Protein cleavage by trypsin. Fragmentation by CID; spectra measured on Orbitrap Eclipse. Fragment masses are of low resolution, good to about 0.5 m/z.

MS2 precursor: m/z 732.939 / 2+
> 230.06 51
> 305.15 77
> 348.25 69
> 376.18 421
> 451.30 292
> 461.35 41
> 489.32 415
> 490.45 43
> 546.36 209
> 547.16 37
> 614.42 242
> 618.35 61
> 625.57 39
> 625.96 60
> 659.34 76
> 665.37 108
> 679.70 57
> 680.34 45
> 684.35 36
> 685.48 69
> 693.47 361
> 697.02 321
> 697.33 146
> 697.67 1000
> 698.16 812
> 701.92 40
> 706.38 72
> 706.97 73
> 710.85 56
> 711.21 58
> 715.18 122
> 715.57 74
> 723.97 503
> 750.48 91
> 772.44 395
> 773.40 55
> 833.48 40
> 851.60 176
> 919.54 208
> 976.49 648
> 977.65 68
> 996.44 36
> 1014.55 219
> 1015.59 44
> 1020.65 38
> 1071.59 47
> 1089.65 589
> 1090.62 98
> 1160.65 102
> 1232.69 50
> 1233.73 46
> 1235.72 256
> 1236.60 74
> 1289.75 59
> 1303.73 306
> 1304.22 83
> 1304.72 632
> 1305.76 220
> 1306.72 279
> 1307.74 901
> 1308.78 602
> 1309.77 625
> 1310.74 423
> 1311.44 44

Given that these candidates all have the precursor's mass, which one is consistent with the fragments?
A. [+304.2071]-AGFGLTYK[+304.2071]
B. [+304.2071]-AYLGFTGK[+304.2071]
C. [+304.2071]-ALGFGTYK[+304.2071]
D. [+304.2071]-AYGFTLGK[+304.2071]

Answer: C
Series b and y, matched ions: 8 for A, 4 for B, 14 for C and 4 for D.

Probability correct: 99%
Assigned peaks:
976.49 → y6
1089.65 → y7
723.97 → precursor-H2O(2+)
376.18 → b1
489.32 → b2
772.44 → y4
693.47 → b4
451.30 → y1
614.42 → y2
1014.55 → b7
546.36 → b3
919.54 → y5
851.60 → b6
697.33 → y3-H2O
665.37 → a4
1090.62 → y7 M+1
750.48 → b5
715.57 → y3
348.25 → a1
977.65 → y6 M+1
773.40 → y4 M+1
1071.59 → y7-H2O
1015.59 → b7 M+1
490.45 → b2 M+1
461.35 → a2
833.48 → b6-H2O
547.16 → b3 M+1